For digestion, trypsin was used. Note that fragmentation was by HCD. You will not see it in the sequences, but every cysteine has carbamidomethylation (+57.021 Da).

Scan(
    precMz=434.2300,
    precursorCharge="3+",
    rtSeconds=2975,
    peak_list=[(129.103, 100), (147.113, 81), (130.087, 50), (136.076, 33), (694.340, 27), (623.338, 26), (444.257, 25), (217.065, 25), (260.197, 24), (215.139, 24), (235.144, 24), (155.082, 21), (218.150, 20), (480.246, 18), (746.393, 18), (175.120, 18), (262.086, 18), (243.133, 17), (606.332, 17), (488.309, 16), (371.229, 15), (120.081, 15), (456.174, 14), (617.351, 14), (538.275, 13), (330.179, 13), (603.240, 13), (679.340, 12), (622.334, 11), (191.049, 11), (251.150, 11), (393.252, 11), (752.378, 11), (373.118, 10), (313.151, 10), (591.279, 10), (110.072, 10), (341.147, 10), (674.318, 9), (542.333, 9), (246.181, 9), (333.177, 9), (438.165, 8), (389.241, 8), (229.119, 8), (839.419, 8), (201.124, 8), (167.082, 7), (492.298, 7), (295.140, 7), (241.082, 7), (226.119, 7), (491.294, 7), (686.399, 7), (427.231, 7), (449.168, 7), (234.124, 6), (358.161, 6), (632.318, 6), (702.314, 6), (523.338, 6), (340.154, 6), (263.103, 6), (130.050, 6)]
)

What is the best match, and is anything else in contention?
* KNSPQEEVELK: 99%

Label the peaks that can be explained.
{"y1-H2O+": 129.10, "y1+": 147.11, "y1-NH3+": 130.09, "y2+": 260.20, "y6+": 746.39, "y4+": 488.31, "y3-H2O+": 371.23, "y5+": 617.35, "b3+": 330.18, "b3-NH3+": 313.15, "y3+": 389.24, "b2-NH3+": 226.12, "b4+": 427.23, "int(EEV)": 358.16}